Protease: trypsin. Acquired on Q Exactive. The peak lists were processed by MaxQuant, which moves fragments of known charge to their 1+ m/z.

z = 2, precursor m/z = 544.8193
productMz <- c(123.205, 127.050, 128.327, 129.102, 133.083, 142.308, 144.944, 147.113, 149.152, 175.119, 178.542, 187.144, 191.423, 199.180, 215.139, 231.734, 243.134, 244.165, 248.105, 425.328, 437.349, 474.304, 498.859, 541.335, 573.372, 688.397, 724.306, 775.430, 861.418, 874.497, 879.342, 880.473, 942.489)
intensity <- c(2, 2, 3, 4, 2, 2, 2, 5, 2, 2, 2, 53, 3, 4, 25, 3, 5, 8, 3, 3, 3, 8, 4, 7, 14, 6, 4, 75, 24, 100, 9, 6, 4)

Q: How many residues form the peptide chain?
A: A total of 10 residues.

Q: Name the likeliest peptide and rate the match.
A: TLVSDVVSIR
Assignment confidence: almost certain

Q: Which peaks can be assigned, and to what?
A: 175.119 is y1+, 187.144 is a2+, 215.139 is b2+, 474.304 is y4+, 573.372 is y5+, 688.397 is y6+, 775.430 is y7+, 874.497 is y8+

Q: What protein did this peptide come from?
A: SWI/SNF complex subunit SWI3B (SWI3B, Q84JG2), residues 113 to 122.

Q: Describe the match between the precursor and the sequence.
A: m/z (calc) = 544.8191; error = +0.3 ppm.